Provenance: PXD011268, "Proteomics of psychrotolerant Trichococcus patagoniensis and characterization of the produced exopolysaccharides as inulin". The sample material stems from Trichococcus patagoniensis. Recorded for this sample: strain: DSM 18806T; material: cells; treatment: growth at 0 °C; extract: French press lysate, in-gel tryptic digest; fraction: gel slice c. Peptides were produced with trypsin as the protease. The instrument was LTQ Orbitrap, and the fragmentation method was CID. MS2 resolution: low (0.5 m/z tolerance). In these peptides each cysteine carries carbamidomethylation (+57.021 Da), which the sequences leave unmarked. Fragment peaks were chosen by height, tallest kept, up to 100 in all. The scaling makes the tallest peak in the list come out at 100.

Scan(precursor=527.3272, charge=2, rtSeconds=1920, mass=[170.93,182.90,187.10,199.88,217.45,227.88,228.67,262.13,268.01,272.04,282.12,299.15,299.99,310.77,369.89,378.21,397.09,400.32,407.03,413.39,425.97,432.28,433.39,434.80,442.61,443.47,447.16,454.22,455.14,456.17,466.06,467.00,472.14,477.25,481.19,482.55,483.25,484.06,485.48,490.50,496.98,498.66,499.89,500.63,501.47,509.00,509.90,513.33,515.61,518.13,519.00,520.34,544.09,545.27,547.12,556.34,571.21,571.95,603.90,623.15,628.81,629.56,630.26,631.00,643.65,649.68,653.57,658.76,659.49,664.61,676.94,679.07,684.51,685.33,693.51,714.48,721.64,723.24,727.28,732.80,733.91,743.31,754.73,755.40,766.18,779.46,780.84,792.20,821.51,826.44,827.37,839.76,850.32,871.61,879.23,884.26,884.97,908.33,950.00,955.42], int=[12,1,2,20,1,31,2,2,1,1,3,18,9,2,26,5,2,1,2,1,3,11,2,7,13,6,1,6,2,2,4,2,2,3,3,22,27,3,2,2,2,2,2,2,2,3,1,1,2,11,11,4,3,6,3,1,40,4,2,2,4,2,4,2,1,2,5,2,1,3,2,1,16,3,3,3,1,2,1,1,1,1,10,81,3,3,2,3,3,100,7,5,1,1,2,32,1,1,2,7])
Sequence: NIAAIPLVSR
Match probability: 99%
Modified residues: none; Calculated monoisotopic mass: 1052.6342 Da; Mass error: +5.3 ppm; Share of listed intensity explained: 52%; Protein: 33 kDa chaperonin (hslO, A0A2T5IPB4); Residues: 196-205; Taxon: Trichococcus patagoniensis; Observed mass: 1052.640 Da
Fragment assignments: 199.88 a2 | 227.88 b2 | 262.13 y2 | 282.12 b3-NH3 | 299.15 b3 | 483.25 b5 | 484.06 b5 iso1 | 518.13 parent-H2O^2+ | 571.21 y5 | 684.51 y6 | 685.33 y6 iso1 | 693.51 b7 | 755.40 y7 | 826.44 y8 | 827.37 y8 iso1